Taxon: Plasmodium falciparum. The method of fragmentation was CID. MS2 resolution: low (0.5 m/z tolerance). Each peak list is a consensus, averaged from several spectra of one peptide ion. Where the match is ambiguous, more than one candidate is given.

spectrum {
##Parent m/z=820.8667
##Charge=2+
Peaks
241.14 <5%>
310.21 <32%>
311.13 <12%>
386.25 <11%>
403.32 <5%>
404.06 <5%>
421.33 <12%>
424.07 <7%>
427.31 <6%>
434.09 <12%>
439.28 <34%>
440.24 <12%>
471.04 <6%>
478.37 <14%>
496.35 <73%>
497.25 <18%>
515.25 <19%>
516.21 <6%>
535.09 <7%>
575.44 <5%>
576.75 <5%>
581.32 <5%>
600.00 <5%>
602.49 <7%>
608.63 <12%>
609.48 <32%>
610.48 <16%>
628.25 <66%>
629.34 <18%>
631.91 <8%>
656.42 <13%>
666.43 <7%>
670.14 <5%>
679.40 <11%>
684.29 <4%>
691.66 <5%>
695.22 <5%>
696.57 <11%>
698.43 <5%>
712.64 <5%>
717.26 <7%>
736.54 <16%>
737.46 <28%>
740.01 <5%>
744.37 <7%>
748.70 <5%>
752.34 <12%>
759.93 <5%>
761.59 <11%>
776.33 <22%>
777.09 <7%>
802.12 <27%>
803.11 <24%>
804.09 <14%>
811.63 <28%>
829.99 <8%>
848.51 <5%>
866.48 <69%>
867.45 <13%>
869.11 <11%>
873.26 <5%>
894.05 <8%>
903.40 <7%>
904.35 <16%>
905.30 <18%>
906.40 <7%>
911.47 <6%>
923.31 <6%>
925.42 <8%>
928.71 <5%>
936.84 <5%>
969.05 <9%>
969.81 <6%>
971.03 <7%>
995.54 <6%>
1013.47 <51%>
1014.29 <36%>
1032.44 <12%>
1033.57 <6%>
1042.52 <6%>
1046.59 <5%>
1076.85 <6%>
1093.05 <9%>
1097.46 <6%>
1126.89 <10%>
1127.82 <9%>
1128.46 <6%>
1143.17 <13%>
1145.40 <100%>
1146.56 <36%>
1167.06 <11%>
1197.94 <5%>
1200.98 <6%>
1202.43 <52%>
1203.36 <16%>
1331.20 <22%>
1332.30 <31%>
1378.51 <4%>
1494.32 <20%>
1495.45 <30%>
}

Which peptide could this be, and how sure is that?
QNC[Pyro-carbamidomethyl]ELFEQLGEYK
Estimated probability: 99%

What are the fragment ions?
310.21	y2
386.25	b3
421.33	y3-H2O
434.09	y7 2+
439.28	y3
440.24	y3 13C
496.35	y4
515.25	b4
516.21	b4 13C
609.48	y5
610.48	y5 13C
628.25	b5
629.34	b5 13C
737.46	y6
848.51	y7-H2O
866.48	y7
867.45	y7 13C
904.35	b7
995.54	y8-H2O
1013.47	y8
1014.29	y8 13C
1032.44	b8
1033.57	b8 13C
1128.46	b9-NH3
1145.40	b9
1146.56	b9 13C
1202.43	b10
1203.36	b10 13C

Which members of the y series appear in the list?
y2, y3, y4, y5, y6, y7 and y8.

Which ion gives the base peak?
The annotation at m/z 1145.40 is b9, which stands for the first 9 residues (QNCELFEQL), charge 1+.